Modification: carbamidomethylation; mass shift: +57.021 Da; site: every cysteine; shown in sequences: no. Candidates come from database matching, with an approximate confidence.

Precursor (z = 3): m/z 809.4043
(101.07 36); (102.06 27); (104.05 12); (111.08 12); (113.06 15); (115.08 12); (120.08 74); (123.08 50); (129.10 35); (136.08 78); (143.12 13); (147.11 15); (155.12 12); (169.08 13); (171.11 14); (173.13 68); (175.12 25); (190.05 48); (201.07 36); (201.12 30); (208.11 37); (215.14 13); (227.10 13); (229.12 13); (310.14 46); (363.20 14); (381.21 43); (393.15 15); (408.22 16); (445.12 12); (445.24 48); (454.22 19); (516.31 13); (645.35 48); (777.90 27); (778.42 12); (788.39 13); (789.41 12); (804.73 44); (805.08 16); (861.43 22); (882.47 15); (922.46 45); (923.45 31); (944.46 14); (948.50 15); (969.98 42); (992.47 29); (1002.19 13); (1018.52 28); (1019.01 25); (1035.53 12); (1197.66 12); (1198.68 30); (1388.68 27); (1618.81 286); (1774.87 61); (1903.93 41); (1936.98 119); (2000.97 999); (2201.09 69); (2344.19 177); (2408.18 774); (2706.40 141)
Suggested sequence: QPTVPESLADYITAAYVEM[+15.9949]RR
Estimated probability: 0.90
Other candidates: n/a
Modifications: oxidation on M19 | Calculated monoisotopic mass: 2425.1948 Da | Mass error: -1.5 ppm | Matched intensity: 38% | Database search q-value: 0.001 | Protein match: DNA replication licensing factor MCM7 (Mcm7, Q61881) | Position in protein: 570-590 | Organism: Mus musculus | Measured neutral mass: 2425.191 Da | Order taken from the database: Q1-P2, T3-V4, S7-D10, Y11-R20
Peak assignments: 101.07 [a1], 102.06 [imm(E)], 104.05 [imm(M)], 136.08 [imm(Y)], 175.12 [y1], 208.11 [b2-18], 310.14 [b3-17], 408.22 [b4-18], 922.46 [y7-18], 923.45 [y7-17], 992.47 [y17-17^2+], 1388.68 [y11], 1774.87 [y15], 1903.93 [y16], 2000.97 [y17], 2201.09 [y19]

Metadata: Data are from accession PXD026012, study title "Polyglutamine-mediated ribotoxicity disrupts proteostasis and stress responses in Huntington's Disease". Species listed for the study: Homo sapiens and Mus musculus. The sample: method: HCD, Orbitrap MS/MS peak list (MaxQuant). The enzyme used for digestion was trypsin. Fragments with a clear isotope pattern were recalculated as singly charged ions.